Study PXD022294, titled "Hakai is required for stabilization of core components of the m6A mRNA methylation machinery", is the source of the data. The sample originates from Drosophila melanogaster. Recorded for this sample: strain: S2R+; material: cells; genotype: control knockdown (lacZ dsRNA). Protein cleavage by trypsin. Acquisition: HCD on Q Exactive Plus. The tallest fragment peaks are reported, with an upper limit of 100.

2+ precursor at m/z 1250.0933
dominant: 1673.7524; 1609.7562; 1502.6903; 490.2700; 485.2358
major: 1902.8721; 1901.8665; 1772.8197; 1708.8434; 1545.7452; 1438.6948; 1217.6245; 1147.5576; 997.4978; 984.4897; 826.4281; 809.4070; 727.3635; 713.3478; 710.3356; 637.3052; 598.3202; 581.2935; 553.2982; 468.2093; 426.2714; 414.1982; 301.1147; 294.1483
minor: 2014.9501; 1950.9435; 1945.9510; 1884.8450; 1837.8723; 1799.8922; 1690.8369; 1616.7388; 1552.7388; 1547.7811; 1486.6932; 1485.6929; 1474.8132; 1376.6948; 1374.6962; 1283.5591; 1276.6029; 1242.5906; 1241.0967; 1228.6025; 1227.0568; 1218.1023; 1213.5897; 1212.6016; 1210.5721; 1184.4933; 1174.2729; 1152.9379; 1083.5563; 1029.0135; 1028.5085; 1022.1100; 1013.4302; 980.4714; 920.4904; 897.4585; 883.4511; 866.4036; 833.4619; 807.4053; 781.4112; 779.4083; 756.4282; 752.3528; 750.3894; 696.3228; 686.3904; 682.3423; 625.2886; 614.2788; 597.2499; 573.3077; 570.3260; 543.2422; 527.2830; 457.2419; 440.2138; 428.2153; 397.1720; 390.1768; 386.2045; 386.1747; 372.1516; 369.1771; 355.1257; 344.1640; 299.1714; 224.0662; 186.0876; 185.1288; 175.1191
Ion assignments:
294.1483  y2 +M[+15.9949]K
490.2700  y4 +PV
637.3052  y5 +M[+15.9949]
750.3894  y6 +L
897.4585  y7 +F
984.4897  y8 +S
1147.5576  y9 +Y
1276.6029  y10 +E
1502.6903  y12 +PE
1616.7388  y13 +N
1673.7524  y14 +G
1772.8197  y15 +V
1901.8665  y16 +E
2014.9501  y17 +I
185.1288  b2 +AL
414.1982  b4 +DN
485.2358  b5 +A
598.3202  b6 +I
727.3635  b7 +E
826.4281  b8 +V
883.4511  b9 +G
997.4978  b10 +N
426.2714  y4-CH4SO
573.3077  y5-CH4SO
686.3904  y6-CH4SO
833.4619  y7-CH4SO
920.4904  y8-CH4SO
1083.5563  y9-CH4SO
1212.6016  y10-CH4SO
1438.6948  y12-CH4SO
1552.7388  y13-CH4SO
1609.7562  y14-CH4SO
1837.8723  y16-CH4SO
1884.8450  y16-NH3
1950.9435  y17-CH4SO
397.1720  b4-NH3
468.2093  b5-NH3
581.2935  b6-NH3
710.3356  b7-NH3
809.4070  b8-NH3
980.4714  b10-NH3
386.2045  a4
457.2419  a5
570.3260  a6
1218.1023  p-CH4SO(2+)
1241.0967  p-H2O(2+)
186.0876  int NA
299.1714  int NAI
301.1147  int DNA
344.1640  int M[+15.9949]PV
428.2153  int NAIE
1902.8721  y16 iso1
Leading candidate: ALDNAIEVGNPEEYSFLM[+15.9949]PVM[+15.9949]K [0.99]
Mods: oxidation on M18 and oxidation on M21
Formula: C110H171N25O37S2
Theoretical neutral mass: 2498.1709 Da
Mass error: +0.5 ppm
Share of listed intensity explained: 72%
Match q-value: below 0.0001
Source protein: Uncharacterized protein, isoform C (CG1295, M9MRV7)
Location: 1687-1708
Species: Drosophila melanogaster